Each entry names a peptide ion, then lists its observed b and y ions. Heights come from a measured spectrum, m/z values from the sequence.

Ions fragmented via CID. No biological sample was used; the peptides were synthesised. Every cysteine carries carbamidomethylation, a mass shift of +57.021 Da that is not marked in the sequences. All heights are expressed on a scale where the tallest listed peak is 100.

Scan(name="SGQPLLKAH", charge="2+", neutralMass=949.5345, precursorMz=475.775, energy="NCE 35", m_z=[145.061,156.077,227.114,273.119,339.719,355.209,370.172,398.240,403.748,432.259,468.293,483.256,581.377,596.340,678.430,795.472], i=[4,12,3,10,12,8,2,43,1,4,8,2,4,5,100,13], ann=["b2","y1","y2","b3","y6^2+","y3","b4","b8^2+","y7^2+","y8^2+","y4","b5","y5","b6","y6","b8"])

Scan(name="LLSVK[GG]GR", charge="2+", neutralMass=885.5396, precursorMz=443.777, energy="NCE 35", m_z=[175.119,227.175,232.140,314.207,328.211,330.693,356.721,387.235,413.276,474.278,573.347,655.414,660.379,712.435,773.463], i=[6,32,11,7,2,26,3,51,7,20,12,8,100,2,7], ann=["y1","b2","y2","b3","b5^2+","y5^2+","b6^2+","y6^2+","b4","y3","y4","b5","y5","b6","y6"])

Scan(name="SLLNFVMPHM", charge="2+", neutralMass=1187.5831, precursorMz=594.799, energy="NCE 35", m_z=[201.123,287.117,314.207,384.170,428.250,438.199,494.741,515.211,520.273,551.283,575.319,614.279,674.387,761.347,805.428,875.390,988.474], i=[6,14,7,47,6,1,25,100,6,2,22,34,57,15,18,20,11], ann=["b2","y2","b3","y3","b4","y7^2+","y8^2+","y4","b9^2+","y9^2+","b5","y5","b6","y6","b7","y7","y8"])

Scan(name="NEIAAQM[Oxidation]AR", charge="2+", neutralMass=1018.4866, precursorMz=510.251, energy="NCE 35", m_z=[175.119,244.093,246.156,357.177,388.708,393.191,428.214,453.229,499.251,521.250,592.287,627.310,663.324,774.345,776.408,845.382], i=[2,29,6,64,11,7,22,4,13,16,38,4,100,9,56,4], ann=["y1","b2","y2","b3","y7^2+","y3","b4","y8^2+","b5","y4","y5","b6","y6","b7","y7","b8"])

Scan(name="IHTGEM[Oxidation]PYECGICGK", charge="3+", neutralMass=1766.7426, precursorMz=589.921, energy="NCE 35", m_z=[204.134,251.150,343.152,347.654,352.198,364.165,391.679,412.175,473.210,477.249,534.270,537.732,538.262,542.234,615.751,617.747,646.258,680.273,685.297,694.301,702.800,708.783,759.307,782.815,811.326,823.344,945.413,986.407,1074.456,1083.460], i=[7,6,17,12,2,23,8,6,50,5,31,57,26,100,5,27,11,1,64,72,20,2,10,42,5,73,8,4,6,17], ann=["y2","b2","b6^2+","y6^2+","b3","y3","b7^2+","y7^2+","b8^2+","y4","y5","b9^2+","b5","y9^2+","y10^2+","b10^2+","b11^2+","y11^2+","b6","y6","b12^2+","y12^2+","y13^2+","b13^2+","b14^2+","y7","b8","y8","b9","y9"])

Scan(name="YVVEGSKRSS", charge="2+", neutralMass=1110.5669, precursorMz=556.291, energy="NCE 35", m_z=[263.139,311.169,349.183,362.207,375.691,425.225,460.253,474.759,477.278,491.250,503.769,548.271,564.310,621.331,635.304,750.374,849.442], i=[29,4,5,9,5,100,14,17,10,11,2,3,6,47,3,47,50], ann=["b2","y6^2+","y3","b3","y7^2+","y8^2+","b8^2+","y9^2+","y4","b4","b9^2+","b5","y5","y6","b6","y7","y8"])

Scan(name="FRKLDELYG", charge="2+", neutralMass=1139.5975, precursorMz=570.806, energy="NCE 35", m_z=[239.103,304.177,330.695,352.187,395.216,432.272,451.758,481.229,497.272,533.290,545.356,660.383,709.340,789.425,837.435,902.509], i=[24,6,5,2,3,4,28,3,2,100,7,24,1,14,3,44], ann=["y2","b2","b5^2+","y3","b6^2+","b3","b7^2+","y4","y8^2+","b8^2+","b4","b5","y6","b6","y7","b7"])

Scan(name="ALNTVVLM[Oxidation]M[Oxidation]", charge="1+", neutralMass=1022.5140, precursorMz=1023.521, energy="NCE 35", m_z=[313.089,400.219,426.173,499.287,525.241,598.356,624.310,711.440,725.357,839.400,858.475], i=[22,2,100,13,93,49,13,50,15,20,62], ann=["y2","b4","y3","b5","y4","b6","y5","b7","y6","y7","b8"])

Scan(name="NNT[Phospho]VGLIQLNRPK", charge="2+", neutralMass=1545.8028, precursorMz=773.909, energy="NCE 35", m_z=[229.093,244.166,378.230,400.267,410.107,434.772,509.176,514.310,519.825,566.197,569.359,627.394,652.330,659.866,679.281,716.887,755.452,868.536,920.424,981.620,1033.508,1038.642,1137.710,1147.551,1303.652], i=[4,5,2,10,12,1,4,17,9,3,58,32,5,12,41,86,74,25,3,9,2,100,29,2,14], ann=["b2","y2","y6^2+","y3","b3","y7^2+","b4","y4","y9^2+","b5","y10^2+","y5","b11^2+","y11^2+","b6","y12^2+","y6","y7","b8","y8","b9","y9","y10","b10","b11"])

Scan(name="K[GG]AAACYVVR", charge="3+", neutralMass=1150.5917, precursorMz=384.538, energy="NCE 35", m_z=[137.597,175.119,187.132,228.632,268.663,274.187,308.647,314.182,348.679,373.256,390.179,419.716,439.713,456.257,489.247,536.319,616.287,696.350,779.350], i=[1,4,10,5,30,62,55,5,12,87,13,4,44,14,7,100,33,3,11], ann=["y2^2+","y1","y3^2+","b4^2+","y4^2+","y2","b5^2+","b2","y5^2+","y3","b6^2+","y7^2+","b7^2+","b4","b8^2+","y4","b5","y5","b6"])

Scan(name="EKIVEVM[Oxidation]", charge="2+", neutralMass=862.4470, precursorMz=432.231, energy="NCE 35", m_z=[166.053,258.145,265.122,349.708,367.709,371.229,394.164,470.297,493.233,599.340,606.317,698.408,734.412], i=[94,4,92,19,4,10,100,29,29,17,33,48,8], ann=["y1","b2","y2","b6^2+","y6^2+","b3","y3","b4","y4","b5","y5","b6","y6"])

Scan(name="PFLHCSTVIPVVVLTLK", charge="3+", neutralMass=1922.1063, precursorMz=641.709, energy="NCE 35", m_z=[361.245,422.195,434.797,471.729,474.329,491.339,495.271,528.271,573.397,576.797,626.331,672.465,675.866,725.400,742.334,771.534,781.942,832.466,840.000,843.382,868.587,942.450,981.671,1055.534,1080.739], i=[2,4,83,45,2,14,2,44,7,5,6,14,2,4,1,6,3,2,1,3,100,27,5,31,1], ann=["y3","b7^2+","y8^2+","b8^2+","y4","y9^2+","b4","b9^2+","y5","b10^2+","b11^2+","y6","b12^2+","b13^2+","b6","y7","b14^2+","b15^2+","y15^2+","b7","y8","b8","y9","b9","y10"])

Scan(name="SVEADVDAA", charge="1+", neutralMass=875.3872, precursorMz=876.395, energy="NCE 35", m_z=[316.150,387.187,490.214,502.214,561.251,601.283,690.294,716.310,787.347,789.362], i=[1,3,1,7,4,39,6,37,100,2], ann=["b3","b4","y5","b5","y6","b6","y7","b7","b8","y8"])